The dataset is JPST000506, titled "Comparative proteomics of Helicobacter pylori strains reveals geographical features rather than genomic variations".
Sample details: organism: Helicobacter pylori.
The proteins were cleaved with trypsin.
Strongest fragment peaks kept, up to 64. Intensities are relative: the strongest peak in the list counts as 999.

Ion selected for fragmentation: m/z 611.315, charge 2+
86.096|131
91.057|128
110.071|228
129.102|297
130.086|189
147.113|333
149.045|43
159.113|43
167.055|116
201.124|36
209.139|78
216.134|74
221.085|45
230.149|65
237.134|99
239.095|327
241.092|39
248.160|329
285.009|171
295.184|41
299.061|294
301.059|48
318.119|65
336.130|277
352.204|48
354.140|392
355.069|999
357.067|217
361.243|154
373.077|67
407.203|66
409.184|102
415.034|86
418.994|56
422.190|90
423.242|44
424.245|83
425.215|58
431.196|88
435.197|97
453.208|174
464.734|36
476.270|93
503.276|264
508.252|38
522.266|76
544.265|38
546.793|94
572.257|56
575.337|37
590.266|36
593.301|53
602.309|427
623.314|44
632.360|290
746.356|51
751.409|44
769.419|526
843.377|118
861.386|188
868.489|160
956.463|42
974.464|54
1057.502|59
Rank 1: ESHVHGVDITK (confidence 99%)
Mods: none
Matched intensity: 63%
Bond coverage: 10 of 10
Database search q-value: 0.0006
Source protein: Inosine-5'-monophosphate dehydrogenase (guaB, P56088)
Organism: Helicobacter pylori
Neutral mass: 1220.615 Da
Ion assignments:
m/z 86.10: L/I immonium
m/z 110.07: H immonium
m/z 129.10: y1-H2O
m/z 130.09: y1-NH3
m/z 147.11: y1
m/z 209.14: int. HV-CO
m/z 230.15: y2-H2O
m/z 237.13: int. HV
m/z 248.16: y2
m/z 336.13: b3-H2O
m/z 354.14: b3
m/z 361.24: y3
m/z 409.18: int. HGVD
m/z 422.19: b8-H2O++
m/z 425.22: a4
m/z 431.20: b8++
m/z 435.20: b4-H2O
m/z 453.21: b4
m/z 476.27: y4
m/z 503.28: y9++
m/z 546.79: y10++
m/z 572.26: b5-H2O
m/z 575.34: y5
m/z 590.27: b5
m/z 602.31: parent-H2O++
m/z 632.36: y6
m/z 746.36: b7
m/z 751.41: y7-H2O
m/z 769.42: y7
m/z 843.38: b8-H2O
m/z 861.39: b8
m/z 868.49: y8
m/z 956.46: b9-H2O
m/z 974.46: b9
m/z 1057.50: b10-H2O